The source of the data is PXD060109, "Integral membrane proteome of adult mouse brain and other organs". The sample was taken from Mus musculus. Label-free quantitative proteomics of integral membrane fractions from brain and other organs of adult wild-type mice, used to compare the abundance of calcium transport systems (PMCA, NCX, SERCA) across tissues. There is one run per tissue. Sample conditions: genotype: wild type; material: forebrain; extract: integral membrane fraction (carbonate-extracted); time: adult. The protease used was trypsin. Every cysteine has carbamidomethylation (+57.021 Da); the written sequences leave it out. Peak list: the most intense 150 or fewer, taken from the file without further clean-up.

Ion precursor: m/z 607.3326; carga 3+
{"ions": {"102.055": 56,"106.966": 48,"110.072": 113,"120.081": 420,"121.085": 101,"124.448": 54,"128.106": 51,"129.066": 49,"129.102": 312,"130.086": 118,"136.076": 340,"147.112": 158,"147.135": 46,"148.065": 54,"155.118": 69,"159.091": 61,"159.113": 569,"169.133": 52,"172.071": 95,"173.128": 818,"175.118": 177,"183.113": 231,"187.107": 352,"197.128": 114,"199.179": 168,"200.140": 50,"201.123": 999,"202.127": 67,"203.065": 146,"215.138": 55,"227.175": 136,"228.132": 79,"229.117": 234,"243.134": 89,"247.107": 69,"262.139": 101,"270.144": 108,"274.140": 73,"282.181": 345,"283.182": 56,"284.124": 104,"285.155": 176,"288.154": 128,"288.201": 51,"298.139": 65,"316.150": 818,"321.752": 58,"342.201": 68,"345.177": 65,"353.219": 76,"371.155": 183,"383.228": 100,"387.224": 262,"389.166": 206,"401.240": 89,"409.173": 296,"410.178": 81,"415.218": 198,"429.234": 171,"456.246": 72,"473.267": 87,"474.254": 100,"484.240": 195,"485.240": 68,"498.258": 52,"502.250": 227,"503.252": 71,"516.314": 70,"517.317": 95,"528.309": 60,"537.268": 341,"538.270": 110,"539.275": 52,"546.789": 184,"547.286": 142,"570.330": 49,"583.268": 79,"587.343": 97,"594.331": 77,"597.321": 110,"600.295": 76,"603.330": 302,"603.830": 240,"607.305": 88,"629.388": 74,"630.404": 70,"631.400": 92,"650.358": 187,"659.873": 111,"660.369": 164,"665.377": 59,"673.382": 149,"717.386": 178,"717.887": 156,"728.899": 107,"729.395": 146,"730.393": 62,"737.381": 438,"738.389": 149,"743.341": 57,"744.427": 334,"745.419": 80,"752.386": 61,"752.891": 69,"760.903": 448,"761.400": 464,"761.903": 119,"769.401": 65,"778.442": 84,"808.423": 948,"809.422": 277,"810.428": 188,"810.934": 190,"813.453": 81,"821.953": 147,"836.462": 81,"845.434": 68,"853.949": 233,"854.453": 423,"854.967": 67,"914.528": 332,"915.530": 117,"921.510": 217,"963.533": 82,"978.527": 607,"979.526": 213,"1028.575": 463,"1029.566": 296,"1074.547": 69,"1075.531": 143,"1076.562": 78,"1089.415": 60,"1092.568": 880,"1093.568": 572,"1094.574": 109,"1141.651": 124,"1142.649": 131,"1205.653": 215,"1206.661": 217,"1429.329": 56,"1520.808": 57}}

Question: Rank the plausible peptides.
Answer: ISVSDLINGIASLKM(+15.99)DK (99%)

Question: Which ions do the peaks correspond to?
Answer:
- y1, 147.112
- y2, 262.139
- y3, 409.173
- y4, 537.268
- y5, 650.358
- y6, 737.381
- y7, 808.423
- y8, 921.510
- y9, 978.527
- y10, 1092.568
- y10^2, 546.789
- y11, 1205.653
- y11^2, 603.330
- y12^2, 659.873
- y13^2, 717.386
- y14, 1520.808
- y14^2, 760.903
- y16^2, 853.949
- b2, 201.123
- b4, 387.224
- b5, 502.250
- y1-H2O, 129.102
- y1-NH3, 130.086
- y3-CH4SO, 345.177
- y4-CH4SO, 473.267
- y6-CH4SO, 673.382
- y7-CH4SO, 744.427
- y9-CH4SO, 914.528
- y10-CH4SO, 1028.575
- y11-CH4SO, 1141.651
- y11-H2O^2, 594.331
- y14-CH4SO^2, 728.899
- y14-NH3^2, 752.386
- y16-CH4SO^2, 821.953
- y16-NH3^2, 845.434
- b2-H2O, 183.113
- b3-H2O, 282.181
- b5-H2O, 484.240
- b6-H2O, 597.321
- a2, 173.128
- a5, 474.254
- int SV-CO, 159.113
- int NG, 172.071
- int SV, 187.107
- int LI-CO, 199.179
- int IN-CO, 200.140
- int SD, 203.065
- int LI, 227.175
- int IN, 228.132
- int DL, 229.117
- int SVS, 274.140
- int ING, 285.155
- int SDL-H2O, 298.139
- int SDL, 316.150
- int DLI, 342.201
- int SVSD, 389.166
- int VSDL, 415.218
- int SDLI, 429.234
- int DLIN, 456.246
- b2 M+1, 202.127
- b3-H2O M+1, 283.182
- y3 M+1, 410.178
- b5-H2O M+1, 485.240
- b5 M+1, 503.252
- y4 M+1, 538.270
- y4 M+2, 539.275
- y10^2 M+1, 547.286
- y11^2 M+1, 603.830
- y12^2 M+1, 660.369
- y13^2 M+1, 717.887
- y14-CH4SO^2 M+1, 729.395
- y6 M+1, 738.389
- y14-NH3^2 M+1, 752.891
- y14^2 M+1, 761.400
- y14^2 M+2, 761.903
- y7 M+1, 809.422
- y7 M+2, 810.428
- y16^2 M+1, 854.453
- y9-CH4SO M+1, 915.530
- y9 M+1, 979.526
- y10 M+1, 1093.568
- y10 M+2, 1094.574
- y11-CH4SO M+1, 1142.649
- y11 M+1, 1206.661

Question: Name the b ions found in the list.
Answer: b2, b4 and b5.

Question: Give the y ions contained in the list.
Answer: y1, y2, y3, y4, y5, y6, y7, y8, y9, y10, y11, y12, y13, y14 and y16.

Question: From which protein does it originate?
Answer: Leukocyte surface antigen CD47 (Cd47, Q61735), residues 86 to 102.

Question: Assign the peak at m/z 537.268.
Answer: What appears at m/z 537.268 is y4, namely the last 4 residues (KMDK), charge 1+.